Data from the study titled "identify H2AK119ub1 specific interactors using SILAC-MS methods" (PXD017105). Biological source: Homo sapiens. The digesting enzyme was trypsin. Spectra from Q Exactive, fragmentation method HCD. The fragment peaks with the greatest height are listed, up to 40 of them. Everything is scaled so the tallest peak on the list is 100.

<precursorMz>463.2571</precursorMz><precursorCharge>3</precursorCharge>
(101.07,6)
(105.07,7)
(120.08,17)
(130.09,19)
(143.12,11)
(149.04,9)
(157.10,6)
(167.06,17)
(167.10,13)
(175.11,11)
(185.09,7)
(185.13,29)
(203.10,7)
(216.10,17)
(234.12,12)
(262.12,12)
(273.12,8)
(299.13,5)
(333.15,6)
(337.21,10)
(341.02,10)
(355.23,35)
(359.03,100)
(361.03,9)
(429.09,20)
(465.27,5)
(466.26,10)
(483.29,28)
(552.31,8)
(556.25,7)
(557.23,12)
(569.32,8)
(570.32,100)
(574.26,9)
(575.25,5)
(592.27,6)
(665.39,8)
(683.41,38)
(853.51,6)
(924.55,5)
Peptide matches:
  TTNFAGILSQGLR(+10) [very strong]
Modified residues: a heavy SILAC label on R13
Backbone bonds with an ion: 9 of 12
Protein match: Poly [ADP-ribose] polymerase 1 (PARP1, P09874)
Position in protein: 866-878
Species: Homo sapiens
Neutral mass: 1386.749 Da
Order taken from the database: N3-F4, G11-L12
Annotation: immonium Q at 101.07, immonium F at 120.08, a2 at 175.11, b2-H2O at 185.09, y1 at 185.13, b2 at 203.10, TN internal at 216.10, NF-CO internal at 234.12, NF internal at 262.12, SQG internal at 273.12, b3-H2O at 299.13, NFA internal at 333.15, y3 at 355.23, y4-NH3 at 466.26, y4 at 483.29, y5-H2O at 552.31, y5 at 570.32, b6-H2O at 574.26, b6 at 592.27, y6-H2O at 665.39, y6 at 683.41, y8 at 853.51, y9 at 924.55